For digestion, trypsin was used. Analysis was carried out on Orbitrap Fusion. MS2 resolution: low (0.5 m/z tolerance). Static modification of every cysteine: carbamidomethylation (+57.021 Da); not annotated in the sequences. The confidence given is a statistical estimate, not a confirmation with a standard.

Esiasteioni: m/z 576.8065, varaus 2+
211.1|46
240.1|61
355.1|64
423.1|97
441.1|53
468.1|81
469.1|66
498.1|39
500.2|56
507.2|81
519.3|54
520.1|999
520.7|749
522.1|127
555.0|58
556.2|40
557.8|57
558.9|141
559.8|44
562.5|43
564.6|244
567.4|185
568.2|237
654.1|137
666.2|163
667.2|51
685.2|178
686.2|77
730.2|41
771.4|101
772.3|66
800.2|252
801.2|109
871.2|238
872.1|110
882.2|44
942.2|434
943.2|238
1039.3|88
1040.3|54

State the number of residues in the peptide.
Residues: 10.

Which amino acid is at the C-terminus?
Arginine, R.

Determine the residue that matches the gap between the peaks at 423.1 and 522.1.
For a gap of 99.0, the match is valine (V), with residue mass 99.1.

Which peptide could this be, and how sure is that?
LPAADYVTFR (99%)

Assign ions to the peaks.
211.1 b2, 423.1 y3, 468.1 b5, 520.1 y9++, 522.1 y4, 567.4 prec-H2O++, 685.2 y5, 686.2 y5 isotope, 730.2 b7, 800.2 y6, 801.2 y6 isotope, 871.2 y7, 872.1 y7 isotope, 942.2 y8, 943.2 y8 isotope, 1039.3 y9, 1040.3 y9 isotope

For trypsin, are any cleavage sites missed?
None.

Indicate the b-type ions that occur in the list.
b2, b5 and b7.

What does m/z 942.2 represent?
The peak at m/z 942.2 is assigned to y8, which represents the last 8 residues (AADYVTFR), charge 1+.

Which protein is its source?
Peptidase A1 domain-containing protein (KP509_13G071400, A0A8T2TIP8), residues 380 to 389.